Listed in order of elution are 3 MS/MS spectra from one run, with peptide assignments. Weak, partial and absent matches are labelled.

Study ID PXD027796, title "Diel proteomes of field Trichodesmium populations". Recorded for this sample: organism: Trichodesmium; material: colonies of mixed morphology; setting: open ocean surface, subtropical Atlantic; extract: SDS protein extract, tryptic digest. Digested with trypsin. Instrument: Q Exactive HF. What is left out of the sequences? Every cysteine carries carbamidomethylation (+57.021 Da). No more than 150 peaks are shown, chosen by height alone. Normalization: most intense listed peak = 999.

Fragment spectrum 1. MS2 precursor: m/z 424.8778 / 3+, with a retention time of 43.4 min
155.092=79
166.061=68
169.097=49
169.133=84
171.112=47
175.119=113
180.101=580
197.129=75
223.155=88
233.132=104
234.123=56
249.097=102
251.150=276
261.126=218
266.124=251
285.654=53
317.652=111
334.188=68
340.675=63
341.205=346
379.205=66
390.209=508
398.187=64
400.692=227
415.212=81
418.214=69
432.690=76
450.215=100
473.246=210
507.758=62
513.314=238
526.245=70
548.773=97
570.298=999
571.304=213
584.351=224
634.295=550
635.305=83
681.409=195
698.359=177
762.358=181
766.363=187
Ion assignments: 175.119 y1 +R | 390.209 y4 +GGT | 634.295 y6 +PM[Oxidation] | 317.652 y6^2 | 762.358 y7 +Q | 450.215 y8^2 +H | 261.126 b2 +IM[Oxidation] | 473.246 y5-CH4SO | 570.298 y6-CH4SO | 285.654 y6-CH4SO^2 | 698.359 y7-CH4SO | 418.214 y8-CH4SO^2 | 197.129 b2-CH4SO | 233.132 a2 | 379.205 internal-IHQ | 398.187 internal-M[Oxidation]IH | 526.245 internal-M[Oxidation]IHQ | 571.304 y6-CH4SO+i
Assignment: IM[Oxidation]IHQPM[Oxidation]GGTR
Assignment confidence: 65%
Alternatives: IM[Oxidation]IHQP[Oxidation]MGGTR [10%]
The fragments leave the site open.

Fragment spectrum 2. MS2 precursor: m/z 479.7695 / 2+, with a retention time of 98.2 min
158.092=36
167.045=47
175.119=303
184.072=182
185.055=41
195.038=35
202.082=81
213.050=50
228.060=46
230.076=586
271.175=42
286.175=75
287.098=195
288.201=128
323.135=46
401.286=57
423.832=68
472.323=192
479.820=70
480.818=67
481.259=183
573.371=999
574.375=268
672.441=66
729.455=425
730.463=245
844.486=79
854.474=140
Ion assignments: no assignments
Assignment: not identified

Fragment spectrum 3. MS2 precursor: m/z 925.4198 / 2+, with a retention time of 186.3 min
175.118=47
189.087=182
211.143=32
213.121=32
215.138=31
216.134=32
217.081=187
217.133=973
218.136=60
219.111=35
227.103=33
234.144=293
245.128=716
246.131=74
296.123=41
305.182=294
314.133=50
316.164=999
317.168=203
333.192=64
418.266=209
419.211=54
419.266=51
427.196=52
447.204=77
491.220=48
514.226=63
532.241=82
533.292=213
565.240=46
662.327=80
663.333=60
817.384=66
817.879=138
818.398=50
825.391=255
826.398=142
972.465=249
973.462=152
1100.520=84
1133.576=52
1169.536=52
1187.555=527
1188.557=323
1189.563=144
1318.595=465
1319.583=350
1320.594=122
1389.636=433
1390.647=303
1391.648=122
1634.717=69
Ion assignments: no assignments
Assignment: no confident match